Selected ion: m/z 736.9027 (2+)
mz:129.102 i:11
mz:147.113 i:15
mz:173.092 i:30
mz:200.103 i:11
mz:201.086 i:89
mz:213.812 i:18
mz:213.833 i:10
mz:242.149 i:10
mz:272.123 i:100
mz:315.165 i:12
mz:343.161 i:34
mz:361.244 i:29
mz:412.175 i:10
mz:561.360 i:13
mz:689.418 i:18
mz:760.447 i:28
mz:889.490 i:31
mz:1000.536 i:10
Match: AQ(+0.98)AALQEAGATVTLK, near certain, 98%
Modified residues: deamidation on Q2
Precursor mass error: +1.8 ppm
Backbone bonds with an ion: 9 of 14
Residues the ladder does not order: A1-Q2, L5-Q6, G9-A10, T11-V12, T13-L14
Fragment matches: 129.102 y1-H2O, 147.113 y1, 173.092 a2, 200.103 int. AGA, 201.086 b2, 242.149 int. LQ, 272.123 b3, 315.165 a4, 343.161 b4, 361.244 y3, 561.360 y5, 689.418 y7, 760.447 y8, 889.490 y9, 1000.536 y10-NH3

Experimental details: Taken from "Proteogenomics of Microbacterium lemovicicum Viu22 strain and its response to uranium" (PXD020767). Taxonomy: Microbacterium sp. LEw-1055. Experimental condition: strain: Viu22. Proteins were digested with trypsin. The spectra were recorded on Q Exactive HF.